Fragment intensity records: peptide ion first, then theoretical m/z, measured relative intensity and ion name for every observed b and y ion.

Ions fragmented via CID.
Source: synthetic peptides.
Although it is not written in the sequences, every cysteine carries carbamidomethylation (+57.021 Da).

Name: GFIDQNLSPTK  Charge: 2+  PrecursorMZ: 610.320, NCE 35
205.0972 ... 56 "b2"
248.1605 ... 45 "y2"
273.1683 ... 41 "y5(2+)"
318.1812 ... 91 "b3"
345.2133 ... 613 "y3"
394.2191 ... 10 "y7(2+)"
432.2453 ... 1000 "y4"
433.2082 ... 187 "b4"
508.2746 ... 436 "y9(2+)"
545.3293 ... 127 "y5"
561.2667 ... 65 "b5"
581.8088 ... 36 "y10(2+)"
659.3723 ... 136 "y6"
675.3097 ... 64 "b6"
787.4308 ... 136 "y7"
788.3937 ... 537 "b7"
875.4258 ... 448 "b8"
902.4578 ... 568 "y8"
972.4785 ... 43 "b9"
1015.5419 ... 159 "y9"
1073.5262 ... 90 "b10"

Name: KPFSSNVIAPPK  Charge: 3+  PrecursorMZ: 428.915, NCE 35
147.1128 ... 5 "y1"
171.1128 ... 33 "y3(2+)"
187.1153 ... 16 "b3(2+)"
206.6314 ... 67 "y4(2+)"
226.1550 ... 16 "b2"
244.1656 ... 18 "y2"
263.1734 ... 349 "y5(2+)"
274.1474 ... 2 "b5(2+)"
312.7076 ... 51 "y6(2+)"
331.1689 ... 46 "b6(2+)"
341.2183 ... 381 "y3"
369.7291 ... 22 "y7(2+)"
373.2234 ... 13 "b3"
380.7030 ... 685 "b7(2+)"
412.2554 ... 1000 "y4"
413.2451 ... 326 "y8(2+)"
437.2451 ... 336 "b8(2+)"
460.2554 ... 22 "b4"
472.7636 ... 365 "b9(2+)"
521.2900 ... 12 "b10(2+)"
525.3395 ... 926 "y5"
530.2953 ... 20 "y10(2+)"
547.2875 ... 22 "b5"
569.8164 ... 1 "b11(2+)"
578.8217 ... 8 "y11(2+)"
624.4079 ... 44 "y6"
661.3304 ... 260 "b6"
738.4509 ... 3 "y7"
760.3988 ... 484 "b7"
873.4828 ... 29 "b8"
912.5149 ... 1 "y9"
944.5200 ... 1 "b9"

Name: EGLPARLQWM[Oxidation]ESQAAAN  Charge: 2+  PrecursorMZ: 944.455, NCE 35
275.1350 ... 5 "y3"
300.1554 ... 2 "b3"
346.1721 ... 27 "y4"
397.2082 ... 1 "b4"
433.2481 ... 3 "b8(2+)"
468.2453 ... 8 "b5"
474.2307 ... 29 "y5"
526.2878 ... 10 "b9(2+)"
561.2627 ... 17 "y6"
599.8055 ... 4 "b10(2+)"
624.3464 ... 24 "b6"
664.3268 ... 15 "b11(2+)"
690.3053 ... 34 "y7"
707.8428 ... 20 "b12(2+)"
710.8355 ... 7 "y12(2+)"
737.4304 ... 82 "b7"
746.3541 ... 8 "y13(2+)"
771.8721 ... 101 "b13(2+)"
794.8805 ... 369 "y14(2+)"
807.3907 ... 499 "b14(2+)"
837.3407 ... 87 "y8"
842.9092 ... 814 "b15(2+)"
851.4225 ... 47 "y15(2+)"
865.4890 ... 181 "b8"
878.4278 ... 1000 "b16(2+)"
879.9332 ... 56 "y16(2+)"
1023.4200 ... 108 "y9"
1051.5684 ... 119 "b9"
1151.4786 ... 30 "y10"
1198.6038 ... 73 "b10"
1264.5626 ... 20 "y11"
1327.6464 ... 87 "b11"
1414.6783 ... 58 "b12"
1420.6638 ... 15 "y12"
1491.7009 ... 1 "y13"
1542.7369 ... 87 "b13"
1588.7537 ... 7 "y14"
1613.7740 ... 43 "b14"
1684.8112 ... 3 "b15"

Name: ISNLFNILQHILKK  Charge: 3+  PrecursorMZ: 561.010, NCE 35
201.1234 ... 48 "b2"
251.1916 ... 2 "y4(2+)"
275.2078 ... 2 "y2"
315.1663 ... 31 "b3"
319.7210 ... 4 "y5(2+)"
388.2918 ... 4 "y3"
428.2504 ... 40 "b4"
440.2924 ... 23 "y7(2+)"
496.8344 ... 17 "y8(2+)"
501.3759 ... 9 "y4"
553.8558 ... 52 "y9(2+)"
575.3188 ... 4 "b5"
590.8273 ... 4 "b10(2+)"
627.3901 ... 208 "y10(2+)"
638.4348 ... 10 "y5"
647.3693 ... 4 "b11(2+)"
683.9321 ... 148 "y11(2+)"
689.3617 ... 16 "b6"
703.9114 ... 16 "b12(2+)"
740.9536 ... 1000 "y12(2+)"
766.4934 ... 25 "y6"
767.9589 ... 39 "b13(2+)"
784.4696 ... 818 "y13(2+)"
802.4457 ... 7 "b7"
879.5775 ... 9 "y7"
915.5298 ... 2 "b8"
992.6615 ... 5 "y8"
1043.5884 ... 1 "b9"
1106.7045 ... 1 "y9"
1180.6473 ... 1 "b10"
1293.7313 ... 2 "b11"
1406.8154 ... 2 "b12"

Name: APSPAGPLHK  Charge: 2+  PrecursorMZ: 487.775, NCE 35
147.1128 ... 46 "y1"
169.0972 ... 123 "b2"
256.1292 ... 254 "b3"
276.1686 ... 27 "y5(2+)"
284.1717 ... 68 "y2"
311.6872 ... 61 "y6(2+)"
353.1819 ... 26 "b4"
360.2136 ... 390 "y7(2+)"
397.2558 ... 40 "y3"
403.7296 ... 831 "y8(2+)"
414.7218 ... 113 "b9(2+)"
424.2191 ... 496 "b5"
452.2560 ... 683 "y9(2+)"
481.2405 ... 359 "b6"
494.3085 ... 45 "y4"
551.3300 ... 239 "y5"
578.2933 ... 25 "b7"
622.3671 ... 117 "y6"
691.3774 ... 108 "b8"
719.4199 ... 1000 "y7"
806.4519 ... 402 "y8"
828.4363 ... 203 "b9"
903.5047 ... 6 "y9"

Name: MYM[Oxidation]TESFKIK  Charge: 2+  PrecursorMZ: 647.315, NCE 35
260.1969 ... 158 "y2"
295.1111 ... 127 "b2"
376.2211 ... 37 "y6(2+)"
388.2918 ... 236 "y3"
442.1465 ... 314 "b3"
500.2626 ... 444 "y8(2+)"
535.3602 ... 216 "y4"
543.1942 ... 300 "b4"
574.2618 ... 365 "b9(2+)"
622.3923 ... 893 "y5"
672.2368 ... 353 "b5"
751.4349 ... 461 "y6"
759.2688 ... 189 "b6"
852.4825 ... 1000 "y7"
906.3372 ... 264 "b7"
999.5179 ... 274 "y8"
1034.4321 ... 130 "b8"
1147.5162 ... 462 "b9"
1162.5813 ... 76 "y9"

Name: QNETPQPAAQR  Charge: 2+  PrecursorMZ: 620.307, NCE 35
175.1190 ... 5 "y1"
243.1088 ... 36 "b2"
303.1775 ... 116 "y2"
335.6852 ... 2 "y6(2+)"
372.1514 ... 70 "b3"
374.2146 ... 87 "y3"
384.2116 ... 192 "y7(2+)"
434.7354 ... 74 "y8(2+)"
445.2518 ... 25 "y4"
473.1991 ... 196 "b4"
499.2567 ... 17 "y9(2+)"
542.3045 ... 809 "y5"
556.2782 ... 21 "y10(2+)"
570.2518 ... 27 "b5"
670.3631 ... 31 "y6"
698.3104 ... 115 "b6"
767.4158 ... 1000 "y7"
795.3632 ... 1 "b7"
866.4003 ... 21 "b8"
868.4636 ... 197 "y8"
937.4374 ... 42 "b9"
997.5061 ... 92 "y9"
1065.4960 ... 27 "b10"
1111.5491 ... 5 "y10"

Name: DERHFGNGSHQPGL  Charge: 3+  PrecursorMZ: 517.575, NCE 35
189.1234 ... 28 "y2"
201.0926 ... 24 "b3(2+)"
245.0768 ... 27 "b2"
269.6221 ... 19 "b4(2+)"
276.1505 ... 8 "y5(2+)"
286.1761 ... 503 "y3"
343.1562 ... 49 "b5(2+)"
348.1772 ... 9 "y7(2+)"
371.6670 ... 84 "b6(2+)"
401.1779 ... 35 "b3"
405.1987 ... 23 "y8(2+)"
414.2347 ... 38 "y4"
428.6884 ... 65 "b7(2+)"
433.7094 ... 31 "y9(2+)"
457.1992 ... 25 "b8(2+)"
500.7152 ... 61 "b9(2+)"
507.2436 ... 67 "y10(2+)"
538.2368 ... 141 "b4"
551.2936 ... 26 "y5"
569.2447 ... 264 "b10(2+)"
575.7731 ... 84 "y11(2+)"
633.2739 ... 1000 "b11(2+)"
638.3256 ... 22 "y6"
653.8236 ... 44 "y12(2+)"
681.8004 ... 10 "b12(2+)"
685.3052 ... 25 "b5"
695.3471 ... 39 "y7"
710.3110 ... 304 "b13(2+)"
718.3449 ... 37 "y13(2+)"
742.3267 ... 12 "b6"
809.3900 ... 36 "y8"
856.3696 ... 10 "b7"
866.4115 ... 46 "y9"
913.3911 ... 3 "b8"
1000.4232 ... 16 "b9"
1013.4799 ... 3 "y10"
1137.4821 ... 15 "b10"
1265.5406 ... 1 "b11"

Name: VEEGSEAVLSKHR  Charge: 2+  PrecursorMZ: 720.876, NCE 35
229.1183 ... 49 "b2"
312.1779 ... 401 "y2"
358.1609 ... 61 "b3"
370.2323 ... 15 "y6(2+)"
415.1823 ... 16 "b4"
440.2728 ... 213 "y3"
470.2722 ... 60 "y8(2+)"
502.2144 ... 39 "b5"
513.7881 ... 45 "y9(2+)"
527.3049 ... 636 "y4"
542.2989 ... 382 "y10(2+)"
565.2904 ... 7 "b11(2+)"
606.8202 ... 1000 "y11(2+)"
631.2570 ... 96 "b6"
633.8199 ... 59 "b12(2+)"
640.3889 ... 793 "y5"
671.3415 ... 347 "y12(2+)"
702.2941 ... 944 "b7"
739.4573 ... 413 "y6"
801.3625 ... 213 "b8"
810.4944 ... 494 "y7"
914.4465 ... 124 "b9"
939.5370 ... 226 "y8"
1001.4786 ... 13 "b10"
1026.5691 ... 110 "y9"
1083.5906 ... 166 "y10"
1129.5735 ... 99 "b11"
1212.6332 ... 260 "y11"
1266.6324 ... 22 "b12"
1341.6757 ... 8 "y12"

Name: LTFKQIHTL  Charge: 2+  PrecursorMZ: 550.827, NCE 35
215.1390 ... 118 "b2"
233.1496 ... 171 "y2"
242.1499 ... 6 "y4(2+)"
306.1792 ... 5 "y5(2+)"
362.2074 ... 16 "b3"
366.2262 ... 1 "b6(2+)"
370.2085 ... 216 "y3"
370.2267 ... 216 "y6(2+)"
434.7556 ... 746 "b7(2+)"
443.7609 ... 442 "y7(2+)"
483.2926 ... 66 "y4"
485.2794 ... 1000 "b8(2+)"
490.3024 ... 169 "b4"
494.2847 ... 506 "y8(2+)"
611.3511 ... 146 "y5"
618.3610 ... 73 "b5"
731.4450 ... 239 "b6"
739.4461 ... 146 "y6"
868.5040 ... 379 "b7"
886.5145 ... 215 "y7"
969.5516 ... 11 "b8"
987.5622 ... 18 "y8"

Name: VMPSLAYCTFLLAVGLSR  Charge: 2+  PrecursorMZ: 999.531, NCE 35
328.1689 ... 29 "b3"
375.2350 ... 81 "y3"
415.2010 ... 58 "b4"
432.2565 ... 146 "y4"
488.3029 ... 112 "y9(2+)"
528.2850 ... 111 "b5"
531.3250 ... 120 "y5"
599.3221 ... 137 "b6"
602.3621 ... 156 "y6"
700.3738 ... 94 "y12(2+)"
715.4461 ... 102 "y7"
762.3855 ... 206 "b7"
792.4343 ... 56 "y14(2+)"
828.5302 ... 127 "y8"
835.9504 ... 222 "y15(2+)"
884.4767 ... 1000 "y16(2+)"
922.4161 ... 157 "b8"
949.9970 ... 181 "y17(2+)"
975.5986 ... 249 "y9"
1023.4638 ... 30 "b9"
1076.6462 ... 114 "y10"
1170.5322 ... 149 "b10"
1236.6769 ... 248 "y11"
1283.6163 ... 177 "b11"
1396.7003 ... 190 "b12"
1399.7402 ... 223 "y12"
1467.7374 ... 134 "b13"
1470.7773 ... 150 "y13"
1566.8059 ... 86 "b14"
1583.8615 ... 29 "y14"
1623.8274 ... 75 "b15"
1670.8934 ... 48 "y15"
1736.9114 ... 45 "b16"
1767.9462 ... 23 "y16"
1823.9435 ... 67 "b17"

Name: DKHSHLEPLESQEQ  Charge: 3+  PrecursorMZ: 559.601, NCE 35
191.0977 ... 1 "b3(2+)"
244.1292 ... 27 "b2"
276.1190 ... 48 "y2"
303.1432 ... 7 "b5(2+)"
359.6852 ... 16 "b6(2+)"
381.1881 ... 2 "b3"
404.1776 ... 9 "y3"
424.2065 ... 103 "b7(2+)"
468.2201 ... 16 "b4"
491.2096 ... 38 "y4"
529.2749 ... 39 "b9(2+)"
593.7962 ... 168 "b10(2+)"
605.2791 ... 6 "b5"
605.2910 ... 6 "y10(2+)"
637.3122 ... 89 "b11(2+)"
701.3415 ... 442 "b12(2+)"
717.3364 ... 46 "y12(2+)"
718.3631 ... 14 "b6"
733.3363 ... 2 "y6"
765.8628 ... 1000 "b13(2+)"
781.3839 ... 3 "y13(2+)"
830.3890 ... 28 "y7"
847.4057 ... 17 "b7"
944.4584 ... 2 "b8"
959.4316 ... 4 "y8"
1057.5425 ... 1 "b9"
1072.5157 ... 1 "y9"
1186.5851 ... 2 "b10"
1273.6172 ... 1 "b11"

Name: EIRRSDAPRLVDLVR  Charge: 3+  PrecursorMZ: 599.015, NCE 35
175.1190 ... 31 "y1"
194.1394 ... 1 "y3(2+)"
200.1212 ... 3 "b3(2+)"
243.1339 ... 4 "b2"
274.1874 ... 8 "y2"
278.1717 ... 4 "b4(2+)"
301.1870 ... 1 "y5(2+)"
321.6877 ... 4 "b5(2+)"
357.7291 ... 3 "y6(2+)"
379.2012 ... 66 "b6(2+)"
387.2714 ... 332 "y3"
399.2350 ... 19 "b3"
414.7198 ... 15 "b7(2+)"
463.2462 ... 4 "b8(2+)"
484.3060 ... 44 "y8(2+)"
502.2984 ... 23 "y4"
519.8246 ... 1000 "y9(2+)"
541.2967 ... 38 "b9(2+)"
555.3362 ... 53 "b4"
577.3380 ... 74 "y10(2+)"
601.3668 ... 4 "y5"
620.8541 ... 27 "y11(2+)"
642.3682 ... 19 "b5"
647.3729 ... 22 "b11(2+)"
698.9046 ... 40 "y12(2+)"
704.8864 ... 338 "b12(2+)"
714.4509 ... 39 "y6"
757.3951 ... 162 "b6"
761.4285 ... 30 "b13(2+)"
776.9551 ... 10 "y13(2+)"
810.9626 ... 164 "b14(2+)"
828.4323 ... 10 "b7"
833.4972 ... 10 "y14(2+)"
870.5519 ... 6 "y7"
925.4850 ... 6 "b8"
967.6047 ... 1 "y8"
1038.6418 ... 7 "y9"
1081.5861 ... 1 "b9"